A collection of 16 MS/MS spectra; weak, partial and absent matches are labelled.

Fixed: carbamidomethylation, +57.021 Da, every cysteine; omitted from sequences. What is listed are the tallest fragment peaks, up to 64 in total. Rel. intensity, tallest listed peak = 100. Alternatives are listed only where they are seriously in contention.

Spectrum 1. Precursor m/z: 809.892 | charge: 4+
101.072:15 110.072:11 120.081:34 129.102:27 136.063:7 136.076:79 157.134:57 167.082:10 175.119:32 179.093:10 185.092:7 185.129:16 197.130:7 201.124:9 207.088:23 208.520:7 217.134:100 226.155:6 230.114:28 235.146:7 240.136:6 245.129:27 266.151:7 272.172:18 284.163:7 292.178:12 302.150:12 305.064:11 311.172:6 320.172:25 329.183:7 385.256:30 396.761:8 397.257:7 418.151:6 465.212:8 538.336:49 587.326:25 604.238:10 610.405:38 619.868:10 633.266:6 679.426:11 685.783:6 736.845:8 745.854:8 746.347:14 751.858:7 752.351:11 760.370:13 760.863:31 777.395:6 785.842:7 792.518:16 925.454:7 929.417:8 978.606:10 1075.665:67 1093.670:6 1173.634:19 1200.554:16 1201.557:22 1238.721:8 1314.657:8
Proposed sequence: ALPFGSEDARS(ph)PTYVTQYPSVLS(ph)PKPLR - 40%; alternatively ALPFGS(ph)EDARSPTYVTQYPSVLS(ph)PKPLR - 15%; alternatively ALPFGSEDARSPTYVT(ph)QYPSVLS(ph)PKPLR - 15%; alternatively ALPFGSEDARSPTY(ph)VTQYPSVLS(ph)PKPLR - 10%
Interpreted peaks, taking the likeliest candidate: 175.119 is y1, 385.256 is y3, 610.405 is y5, 777.395 is y6, 1173.634 is y10, 587.326 is y10++, 185.129 is b2, 679.426 is y6-H3PO4, 760.370 is y6-NH3, 792.518 is y7-H3PO4, 396.761 is y7-H3PO4++, 978.606 is y9-H3PO4, 1075.665 is y10-H3PO4, 538.336 is y10-H3PO4++, 1238.721 is y11-H3PO4, 619.868 is y11-H3PO4++, 157.134 is a2, 167.082 is internal PS-H2O, 185.092 is internal PS, 201.124 is internal VT, 217.134 is internal PF-CO, 226.155 is internal PK, 230.114 is internal TQ, 245.129 is internal PF, 266.151 is internal PSV-H2O, 284.163 is internal PSV, 302.150 is internal PFG, 311.172 is internal VTQ-H2O, 329.183 is internal VTQ, 101.072 is imm. Q, 120.081 is imm. F, 136.076 is imm. Y

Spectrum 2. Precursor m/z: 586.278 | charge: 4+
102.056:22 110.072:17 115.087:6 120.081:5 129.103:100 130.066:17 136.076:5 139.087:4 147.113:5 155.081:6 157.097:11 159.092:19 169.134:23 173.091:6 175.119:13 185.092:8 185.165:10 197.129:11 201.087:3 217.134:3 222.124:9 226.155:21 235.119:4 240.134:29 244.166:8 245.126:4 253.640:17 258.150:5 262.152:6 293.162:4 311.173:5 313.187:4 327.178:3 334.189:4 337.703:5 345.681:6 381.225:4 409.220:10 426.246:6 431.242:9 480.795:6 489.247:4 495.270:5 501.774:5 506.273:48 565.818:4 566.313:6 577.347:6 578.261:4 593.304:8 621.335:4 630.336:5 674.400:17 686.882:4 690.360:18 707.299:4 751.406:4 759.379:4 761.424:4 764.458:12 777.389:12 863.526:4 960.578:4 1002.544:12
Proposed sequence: EKATS(ph)DEEIEKPKSPSPFSR - 70%; alternatively EKAT(ph)SDEEIEKPKSPSPFSR - 25%
Interpreted peaks, taking the likeliest candidate: 175.119 is y1, 262.152 is y2, 409.220 is y3, 506.273 is y4, 253.640 is y4++, 593.304 is y5, 690.360 is y6, 345.681 is y6++, 777.389 is y7, 1002.544 is y9, 501.774 is y9++, 565.818 is y10++, 630.336 is y11++, 686.882 is y12++, 751.406 is y13++, 258.150 is b2, 245.126 is y2-NH3, 489.247 is y4-NH3, 759.379 is y7-H2O, 621.335 is y11-H2O++, 240.134 is b2-H2O, 311.173 is b3-H2O, 102.056 is a1, 313.187 is internal PKS, 120.081 is imm. F

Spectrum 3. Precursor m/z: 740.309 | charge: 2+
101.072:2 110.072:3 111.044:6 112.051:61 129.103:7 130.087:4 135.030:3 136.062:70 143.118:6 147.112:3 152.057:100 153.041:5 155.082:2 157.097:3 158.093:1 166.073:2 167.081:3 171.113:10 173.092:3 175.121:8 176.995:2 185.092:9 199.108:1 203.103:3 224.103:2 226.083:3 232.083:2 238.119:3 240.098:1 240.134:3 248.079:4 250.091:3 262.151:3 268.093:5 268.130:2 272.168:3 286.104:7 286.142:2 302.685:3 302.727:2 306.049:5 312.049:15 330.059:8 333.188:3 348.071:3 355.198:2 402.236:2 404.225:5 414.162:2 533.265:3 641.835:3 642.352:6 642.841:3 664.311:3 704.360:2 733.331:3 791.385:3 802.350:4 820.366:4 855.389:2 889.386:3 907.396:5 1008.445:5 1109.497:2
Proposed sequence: VATT(ph)TSSSMEAASR via the M+1 peak - 90%
Elemental formula: C54H96N17O27PS; Backbone bonds with an ion: 7 of 13
Interpreted peaks: 175.121 is y1, 262.151 is y2, 333.188 is y3, 404.225 is y4, 533.265 is y5, 664.311 is y6, 171.113 is b2, 158.093 is y1-NH3, 733.331 is y7-H2O, 820.366 is y8-H2O, 907.396 is y9-H2O, 1008.445 is y10-H2O, 1109.497 is y11-H3PO4, 355.198 is b4-H3PO4, 143.118 is a2

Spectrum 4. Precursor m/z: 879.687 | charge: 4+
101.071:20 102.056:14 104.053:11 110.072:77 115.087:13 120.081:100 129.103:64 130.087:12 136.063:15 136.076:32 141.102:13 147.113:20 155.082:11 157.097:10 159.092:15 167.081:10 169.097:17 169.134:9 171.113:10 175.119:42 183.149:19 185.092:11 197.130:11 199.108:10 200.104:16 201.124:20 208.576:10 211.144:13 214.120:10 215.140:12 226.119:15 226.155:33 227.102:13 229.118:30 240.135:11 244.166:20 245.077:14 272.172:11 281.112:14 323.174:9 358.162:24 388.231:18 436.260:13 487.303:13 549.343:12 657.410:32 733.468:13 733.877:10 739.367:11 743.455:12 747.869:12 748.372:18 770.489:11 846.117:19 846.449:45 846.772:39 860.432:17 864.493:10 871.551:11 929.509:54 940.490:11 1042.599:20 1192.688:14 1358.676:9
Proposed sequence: LDELEPPRVSES(ph)EPEVAPKPEPEPKPVSEPK - 25%; alternatively LDELEPPRVS(ph)ESEPEVAPKPEPEPKPVSEPK - 20%; alternatively LDELEPPRVSESEPEVAPKPEPEPKPVS(ph)EPK - 10%
Interpreted peaks, taking the likeliest candidate: 147.113 is y1, 244.166 is y2, 929.509 is y17++, 229.118 is b2, 358.162 is b3, 129.103 is y1-H2O, 130.087 is y1-NH3, 226.155 is y2-H2O, 201.124 is a2, 102.056 is imm. E

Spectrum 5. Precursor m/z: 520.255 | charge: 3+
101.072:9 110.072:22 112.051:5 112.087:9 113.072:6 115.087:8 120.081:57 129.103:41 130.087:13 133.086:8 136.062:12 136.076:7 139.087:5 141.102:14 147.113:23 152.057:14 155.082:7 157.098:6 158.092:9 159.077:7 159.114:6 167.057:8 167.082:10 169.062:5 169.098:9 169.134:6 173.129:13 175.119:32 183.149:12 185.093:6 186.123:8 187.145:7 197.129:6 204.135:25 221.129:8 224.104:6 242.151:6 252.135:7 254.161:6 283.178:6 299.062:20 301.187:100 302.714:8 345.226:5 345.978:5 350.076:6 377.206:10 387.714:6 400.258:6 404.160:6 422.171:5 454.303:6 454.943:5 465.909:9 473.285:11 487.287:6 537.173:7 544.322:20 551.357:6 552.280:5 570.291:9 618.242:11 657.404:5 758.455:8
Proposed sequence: QGT(ph)STLVGTFSVPGK - 40%; alternatively QGTS(ph)TLVGTFSVPGK - 20%; alternatively QGTSTLVGT(ph)FSVPGK - 15%; alternatively QGTST(ph)LVGTFSVPGK - 15%
Interpreted peaks, taking the likeliest candidate: 147.113 is y1, 204.135 is y2, 301.187 is y3, 400.258 is y4, 487.287 is y5, 129.103 is y1-H2O, 130.087 is y1-NH3, 186.123 is y2-H2O, 283.178 is y3-H2O, 387.714 is y8-H2O++, 169.062 is b2-NH3, 350.076 is b3-NH3, 537.173 is b5-H2O, 570.291 is b6-H3PO4, 101.072 is a1, 158.092 is a2, 120.081 is imm. F

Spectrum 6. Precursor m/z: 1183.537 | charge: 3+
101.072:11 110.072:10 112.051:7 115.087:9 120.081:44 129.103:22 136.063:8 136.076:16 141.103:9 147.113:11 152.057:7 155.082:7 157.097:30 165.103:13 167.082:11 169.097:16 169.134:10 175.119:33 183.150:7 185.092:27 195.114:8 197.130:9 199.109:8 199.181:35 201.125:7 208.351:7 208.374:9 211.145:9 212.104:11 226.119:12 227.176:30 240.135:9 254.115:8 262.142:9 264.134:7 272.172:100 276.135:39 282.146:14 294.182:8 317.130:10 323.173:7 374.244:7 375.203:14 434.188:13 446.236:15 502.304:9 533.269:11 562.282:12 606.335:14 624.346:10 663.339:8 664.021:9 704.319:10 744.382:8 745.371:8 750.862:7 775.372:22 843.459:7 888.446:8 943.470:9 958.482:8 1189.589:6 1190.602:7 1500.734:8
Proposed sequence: LIFQVCGVSSPSPSSESSTPAATSDDVS(ph)IKGDDK - 90%
Elemental formula: C145H235N38O61PS; Backbone bonds with an ion: 7 of 33
Interpreted peaks: 147.113 is y1, 262.142 is y2, 434.188 is y4, 562.282 is y5, 227.176 is b2, 374.244 is b3, 502.304 is b4, 129.103 is y1-H2O, 843.459 is y8-H3PO4, 958.482 is y9-H3PO4, 1500.734 is y15-H3PO4, 750.862 is y15-H3PO4++, 744.382 is b6-NH3, 199.181 is a2, 240.135 is internal PAA, 264.134 is internal PSP-H2O, 282.146 is internal PSP, 317.130 is internal VCG, 375.203 is internal FQV, 101.072 is imm. Q, 120.081 is imm. F

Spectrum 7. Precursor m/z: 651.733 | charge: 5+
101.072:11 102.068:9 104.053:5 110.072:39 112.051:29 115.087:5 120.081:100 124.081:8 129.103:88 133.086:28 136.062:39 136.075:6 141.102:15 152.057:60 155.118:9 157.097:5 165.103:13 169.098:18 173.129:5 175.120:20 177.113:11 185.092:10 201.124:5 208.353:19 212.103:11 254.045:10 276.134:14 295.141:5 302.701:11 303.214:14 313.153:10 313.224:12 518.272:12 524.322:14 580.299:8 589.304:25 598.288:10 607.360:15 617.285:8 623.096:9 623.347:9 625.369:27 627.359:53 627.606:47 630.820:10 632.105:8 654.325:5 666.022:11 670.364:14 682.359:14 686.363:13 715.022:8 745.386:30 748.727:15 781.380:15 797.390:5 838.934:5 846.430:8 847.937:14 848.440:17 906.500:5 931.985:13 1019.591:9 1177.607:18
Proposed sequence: KLAPNTPPSLFQPAPSHIT(ph)PPHTPTEDRK - 85%; alternatively KLAPNTPPSLFQPAPS(ph)HITPPHTPTEDRK - 5%
Elemental formula: C143H225N40O45P; Backbone bonds with an ion: 11 of 28
Interpreted peaks, taking the likeliest candidate: 303.214 is y2, 745.386 is y6, 846.430 is y7, 1177.607 is y10, 589.304 is y10++, 598.288 is y15+++, 654.325 is y17+++, 313.224 is b3, 524.322 is b5, 625.369 is b6, 906.500 is b9, 1019.591 is b10, 129.103 is y1-H2O, 580.299 is y10-H2O++, 630.820 is y11-H3PO4++, 847.937 is y15-H3PO4++, 931.985 is y17-H3PO4++, 607.360 is b6-H2O, 295.141 is internal PNT-H2O, 313.153 is internal PNT, 101.072 is imm. Q, 110.072 is imm. H, 120.081 is imm. F, 848.440 is y15-H3PO4++ isotope

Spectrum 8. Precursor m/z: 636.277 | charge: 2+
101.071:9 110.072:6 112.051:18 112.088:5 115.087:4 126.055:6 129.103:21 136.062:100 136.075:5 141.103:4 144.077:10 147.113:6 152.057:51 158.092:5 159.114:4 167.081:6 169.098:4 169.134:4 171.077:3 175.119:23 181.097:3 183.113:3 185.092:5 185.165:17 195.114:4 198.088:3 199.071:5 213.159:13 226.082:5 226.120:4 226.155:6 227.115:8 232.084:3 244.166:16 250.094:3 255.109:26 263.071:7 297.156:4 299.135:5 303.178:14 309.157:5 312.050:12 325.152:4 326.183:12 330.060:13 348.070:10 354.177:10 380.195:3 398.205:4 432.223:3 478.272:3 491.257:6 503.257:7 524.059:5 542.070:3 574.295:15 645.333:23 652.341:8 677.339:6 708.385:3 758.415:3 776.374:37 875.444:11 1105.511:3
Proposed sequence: TS(ph)QVMAAAEQR - 80%; alternatively T(ph)SQVMAAAEQR - 20%
Interpreted peaks, taking the likeliest candidate: 175.119 is y1, 303.178 is y2, 432.223 is y3, 503.257 is y4, 574.295 is y5, 645.333 is y6, 776.374 is y7, 875.444 is y8, 158.092 is y1-NH3, 171.077 is b2-H3PO4, 299.135 is b3-H3PO4, 398.205 is b4-H3PO4, 101.071 is imm. Q, 112.088 is imm. R-NH3

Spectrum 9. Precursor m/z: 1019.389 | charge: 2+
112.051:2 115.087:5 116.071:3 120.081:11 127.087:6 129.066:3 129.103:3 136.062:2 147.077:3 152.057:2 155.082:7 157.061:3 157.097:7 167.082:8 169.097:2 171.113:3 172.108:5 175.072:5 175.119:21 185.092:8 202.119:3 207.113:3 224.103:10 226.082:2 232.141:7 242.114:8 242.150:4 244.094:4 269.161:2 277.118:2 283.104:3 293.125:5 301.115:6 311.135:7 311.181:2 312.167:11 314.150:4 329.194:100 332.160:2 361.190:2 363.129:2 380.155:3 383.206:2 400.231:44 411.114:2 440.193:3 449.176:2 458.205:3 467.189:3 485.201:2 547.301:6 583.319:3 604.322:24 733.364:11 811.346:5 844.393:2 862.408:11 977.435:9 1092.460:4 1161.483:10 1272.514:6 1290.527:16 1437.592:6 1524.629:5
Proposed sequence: SSSGPSFES(ph)DDEEGFAPGR - 99%
Elemental formula: C81H117N22O38P; Backbone bonds with an ion: 11 of 18
Interpreted peaks: 175.119 is y1, 232.141 is y2, 329.194 is y3, 400.231 is y4, 547.301 is y5, 604.322 is y6, 733.364 is y7, 862.408 is y8, 977.435 is y9, 1092.460 is y10, 175.072 is b2, 311.181 is y3-H2O, 312.167 is y3-NH3, 383.206 is y4-NH3, 844.393 is y8-H2O, 1161.483 is y11-H3PO4, 1290.527 is y12-H3PO4, 1437.592 is y13-H3PO4, 1524.629 is y14-H3PO4, 811.346 is y15-H3PO4++, 157.061 is b2-H2O, 244.094 is b3-H2O, 301.115 is b4-H2O, 485.201 is b6-H2O, 147.077 is a2, 127.087 is internal GP-CO, 155.082 is internal GP, 157.097 is internal PS-CO, 167.082 is internal PS-H2O, 169.097 is internal AP, 185.092 is internal PS, 224.103 is internal SGP-H2O, 242.114 is internal SGP, 277.118 is internal FE, 314.150 is internal PSF-H2O, 332.160 is internal PSF, 120.081 is imm. F

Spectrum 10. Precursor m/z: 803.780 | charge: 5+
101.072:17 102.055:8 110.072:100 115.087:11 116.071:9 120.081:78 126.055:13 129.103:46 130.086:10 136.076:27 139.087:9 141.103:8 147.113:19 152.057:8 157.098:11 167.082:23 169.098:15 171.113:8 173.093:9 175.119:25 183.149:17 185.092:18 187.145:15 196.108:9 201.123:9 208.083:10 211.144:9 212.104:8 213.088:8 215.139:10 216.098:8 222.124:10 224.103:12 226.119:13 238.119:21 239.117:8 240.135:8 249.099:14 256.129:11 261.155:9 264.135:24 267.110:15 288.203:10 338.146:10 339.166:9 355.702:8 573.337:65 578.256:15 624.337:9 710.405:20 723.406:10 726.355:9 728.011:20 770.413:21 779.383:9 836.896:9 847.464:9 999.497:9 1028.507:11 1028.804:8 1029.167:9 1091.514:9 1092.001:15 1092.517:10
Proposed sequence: ITPSATS(ph)PPPPLAIHTGDPSSTHDGNVNYYHHPLSTR - 55%; alternatively ITPS(ph)ATSPPPPLAIHTGDPSSTHDGNVNYYHHPLSTR - 15%; alternatively ITPSAT(ph)SPPPPLAIHTGDPSSTHDGNVNYYHHPLSTR - 10%; alternatively ITPSATSPPPPLAIHT(ph)GDPSSTHDGNVNYYHHPLSTR - 5%
Interpreted peaks, taking the likeliest candidate: 175.119 is y1, 573.337 is y5, 710.405 is y6, 355.702 is y6++, 847.464 is y7, 779.383 is y13++, 836.896 is y14++, 1091.514 is y19++, 728.011 is y19+++, 1028.507 is y28+++, 215.139 is b2, 187.145 is a2, 238.119 is internal PSA-H2O, 256.129 is internal PSA, 110.072 is imm. H, 136.076 is imm. Y

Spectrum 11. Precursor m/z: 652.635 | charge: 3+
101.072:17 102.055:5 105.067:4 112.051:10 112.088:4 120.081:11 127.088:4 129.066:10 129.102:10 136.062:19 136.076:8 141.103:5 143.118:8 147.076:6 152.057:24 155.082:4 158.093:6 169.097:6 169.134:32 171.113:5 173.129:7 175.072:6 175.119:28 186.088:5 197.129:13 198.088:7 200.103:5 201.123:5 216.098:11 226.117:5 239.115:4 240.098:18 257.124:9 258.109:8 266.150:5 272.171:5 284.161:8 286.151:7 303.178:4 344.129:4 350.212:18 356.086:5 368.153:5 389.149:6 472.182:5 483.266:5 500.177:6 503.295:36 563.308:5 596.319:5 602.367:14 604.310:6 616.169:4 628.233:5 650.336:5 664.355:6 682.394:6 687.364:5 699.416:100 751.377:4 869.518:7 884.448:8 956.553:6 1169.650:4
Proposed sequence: SST(ph)MEQQQSGIPVSIQR - 60%; alternatively SS(ph)TMEQQQSGIPVSIQR - 15%; alternatively S(ph)STMEQQQSGIPVSIQR - 15%
Interpreted peaks, taking the likeliest candidate: 175.119 is y1, 303.178 is y2, 503.295 is y4, 602.367 is y5, 699.416 is y6, 350.212 is y6++, 869.518 is y8, 956.553 is y9, 175.072 is b2, 356.086 is b3, 616.169 is b5, 158.093 is y1-NH3, 286.151 is y2-NH3, 682.394 is y6-NH3, 258.109 is b3-H3PO4, 389.149 is b4-H3PO4, 147.076 is a2, 143.118 is internal GI-CO, 169.134 is internal PV-CO, 171.113 is internal GI, 173.129 is internal SI-CO, 197.129 is internal PV, 198.088 is internal QS-H2O, 201.123 is internal SI, 216.098 is internal QS, 257.124 is internal QQ, 266.150 is internal PVS-H2O, 284.161 is internal PVS, 101.072 is imm. Q, 102.055 is imm. E, 112.088 is imm. R-NH3

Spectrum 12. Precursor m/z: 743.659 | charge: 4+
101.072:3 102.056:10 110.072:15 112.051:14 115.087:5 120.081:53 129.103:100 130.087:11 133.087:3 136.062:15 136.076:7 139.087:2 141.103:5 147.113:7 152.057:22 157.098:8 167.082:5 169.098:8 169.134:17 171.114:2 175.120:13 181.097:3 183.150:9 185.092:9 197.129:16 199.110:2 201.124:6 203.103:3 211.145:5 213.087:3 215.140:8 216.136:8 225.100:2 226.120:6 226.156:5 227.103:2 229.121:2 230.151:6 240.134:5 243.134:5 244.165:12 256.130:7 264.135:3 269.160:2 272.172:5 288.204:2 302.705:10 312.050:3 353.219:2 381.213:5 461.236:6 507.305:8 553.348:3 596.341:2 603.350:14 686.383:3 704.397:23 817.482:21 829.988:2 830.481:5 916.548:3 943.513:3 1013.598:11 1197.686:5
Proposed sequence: TTKPLGSSLNKKPAS(ph)LAPSPVITGSSKPK - 40%; alternatively TTKPLGS(ph)SLNKKPASLAPSPVITGSSKPK - 20%; alternatively TTKPLGSS(ph)LNKKPASLAPSPVITGSSKPK - 15%; alternatively TTKPLGSSLNKKPASLAPS(ph)PVITGSSKPK - 5%
Interpreted peaks, taking the likeliest candidate: 147.113 is y1, 244.165 is y2, 230.151 is y4++, 603.350 is y6, 704.397 is y7, 817.482 is y8, 916.548 is y9, 1013.598 is y10, 507.305 is y10++, 1197.686 is y12, 203.103 is b2, 129.103 is y1-H2O, 130.087 is y1-NH3, 226.156 is y2-H2O, 686.383 is y7-H2O, 185.092 is b2-H2O, 157.098 is b3-H2O++, 256.130 is internal APS, 381.213 is internal PSPV

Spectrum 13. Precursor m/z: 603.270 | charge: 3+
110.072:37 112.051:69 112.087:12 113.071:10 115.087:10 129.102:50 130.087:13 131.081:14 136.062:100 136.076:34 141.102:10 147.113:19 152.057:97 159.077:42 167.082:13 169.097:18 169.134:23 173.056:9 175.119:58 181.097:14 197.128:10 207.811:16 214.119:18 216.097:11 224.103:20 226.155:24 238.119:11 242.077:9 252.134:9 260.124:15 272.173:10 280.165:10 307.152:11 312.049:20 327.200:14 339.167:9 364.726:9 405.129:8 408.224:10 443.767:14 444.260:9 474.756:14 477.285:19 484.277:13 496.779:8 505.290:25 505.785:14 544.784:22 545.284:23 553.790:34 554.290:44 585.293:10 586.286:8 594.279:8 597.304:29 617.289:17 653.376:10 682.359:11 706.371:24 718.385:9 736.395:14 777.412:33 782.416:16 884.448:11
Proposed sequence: DGSSGLSSAPES(ph)PPQRR - 90%
Elemental formula: C69H115N24O31P; Backbone bonds with an ion: 3 of 16
Interpreted peaks: 175.119 is y1, 653.376 is y5, 327.200 is y5++, 173.056 is b2, 474.756 is y8-H3PO4++, 553.790 is y10-H3PO4++, 597.304 is y11-H3PO4++, 682.359 is y13-H3PO4++, 242.077 is b3-H2O, 112.087 is imm. R-NH3, 554.290 is y10-H3PO4++ isotope

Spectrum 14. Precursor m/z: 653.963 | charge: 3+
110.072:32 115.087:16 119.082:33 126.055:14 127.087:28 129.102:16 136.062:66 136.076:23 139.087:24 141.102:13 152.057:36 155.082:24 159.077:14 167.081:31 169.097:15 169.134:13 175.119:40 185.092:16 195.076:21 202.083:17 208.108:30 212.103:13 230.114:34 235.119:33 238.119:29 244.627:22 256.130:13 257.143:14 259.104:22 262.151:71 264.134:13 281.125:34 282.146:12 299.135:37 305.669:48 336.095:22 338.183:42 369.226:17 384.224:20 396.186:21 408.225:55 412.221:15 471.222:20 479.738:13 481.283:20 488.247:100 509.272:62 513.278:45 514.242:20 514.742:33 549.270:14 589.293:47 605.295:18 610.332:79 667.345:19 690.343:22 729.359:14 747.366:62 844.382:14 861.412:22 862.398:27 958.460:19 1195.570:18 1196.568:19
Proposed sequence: TGPPSNLPAS(ph)PNGTTPESR - 99%
Elemental formula: C78H127N24O33P; Backbone bonds with an ion: 11 of 18
Interpreted peaks: 175.119 is y1, 262.151 is y2, 488.247 is y4, 244.627 is y4++, 589.293 is y5, 690.343 is y6, 747.366 is y7, 861.412 is y8, 958.460 is y9, 479.738 is y9++, 159.077 is b2, 256.130 is b3, 667.345 is b7, 471.222 is y4-NH3, 729.359 is y7-H2O, 844.382 is y8-NH3, 514.242 is y10-H3PO4++, 1195.570 is y12-H3PO4, 238.119 is b3-H2O, 264.134 is internal PPS-H2O, 281.125 is internal PSN-H2O, 282.146 is internal PPS, 299.135 is internal PSN, 336.095 is internal PAS(ph), 396.186 is internal PPSN, 412.221 is internal PSNL, 509.272 is internal PPSNL, 1196.568 is y12-H3PO4 isotope

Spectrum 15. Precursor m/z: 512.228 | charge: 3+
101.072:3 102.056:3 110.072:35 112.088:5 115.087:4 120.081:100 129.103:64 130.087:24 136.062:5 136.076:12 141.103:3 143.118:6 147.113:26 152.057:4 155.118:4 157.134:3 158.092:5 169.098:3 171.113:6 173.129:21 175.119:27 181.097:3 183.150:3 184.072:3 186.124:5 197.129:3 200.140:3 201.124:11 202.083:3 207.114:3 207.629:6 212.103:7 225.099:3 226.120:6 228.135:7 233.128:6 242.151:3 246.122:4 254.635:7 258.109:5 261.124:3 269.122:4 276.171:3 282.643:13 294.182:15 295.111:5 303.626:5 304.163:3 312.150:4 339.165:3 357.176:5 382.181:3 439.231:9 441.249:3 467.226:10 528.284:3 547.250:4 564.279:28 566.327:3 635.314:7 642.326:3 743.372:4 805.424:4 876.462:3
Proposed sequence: KNSSHS(ph)ATNSFFK - 60%; alternatively KNSS(ph)HSATNSFFK - 25%; alternatively KNS(ph)SHSATNSFFK - 10%
Interpreted peaks, taking the likeliest candidate: 147.113 is y1, 294.182 is y2, 441.249 is y3, 528.284 is y4, 642.326 is y5, 743.372 is y6, 129.103 is y1-H2O, 130.087 is y1-NH3, 276.171 is y2-H2O, 226.120 is b2-NH3, 269.122 is b5-NH3++, 312.150 is b6-H3PO4++, 110.072 is imm. H, 120.081 is imm. F

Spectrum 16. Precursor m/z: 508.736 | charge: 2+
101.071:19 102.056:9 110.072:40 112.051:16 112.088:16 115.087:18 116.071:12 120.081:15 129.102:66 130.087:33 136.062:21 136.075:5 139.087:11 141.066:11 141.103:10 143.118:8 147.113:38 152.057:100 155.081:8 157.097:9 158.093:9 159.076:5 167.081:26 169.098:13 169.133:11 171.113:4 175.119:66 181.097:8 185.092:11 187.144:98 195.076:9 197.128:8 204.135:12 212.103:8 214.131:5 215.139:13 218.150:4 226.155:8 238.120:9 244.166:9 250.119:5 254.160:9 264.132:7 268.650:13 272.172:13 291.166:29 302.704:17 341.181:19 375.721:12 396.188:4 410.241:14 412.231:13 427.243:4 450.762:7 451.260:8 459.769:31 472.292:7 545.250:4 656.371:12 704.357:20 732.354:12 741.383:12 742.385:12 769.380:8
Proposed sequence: TLS(ph)GSSISGK - 85%; alternatively TLSGS(ph)SISGK - 10%
Elemental formula: C38H70N11O19P; Backbone bonds with an ion: 4 of 9
Interpreted peaks, taking the likeliest candidate: 147.113 is y1, 204.135 is y2, 291.166 is y3, 215.139 is b2, 129.102 is y1-H2O, 130.087 is y1-NH3, 704.357 is y8-H3PO4, 197.128 is b2-H2O, 341.181 is b4-H3PO4, 187.144 is a2

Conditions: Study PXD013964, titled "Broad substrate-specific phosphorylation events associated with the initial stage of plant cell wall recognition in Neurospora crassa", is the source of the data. Sampled organism(s): Neurospora crassa. Protease used: trypsin. Instrument for these spectra: Q Exactive.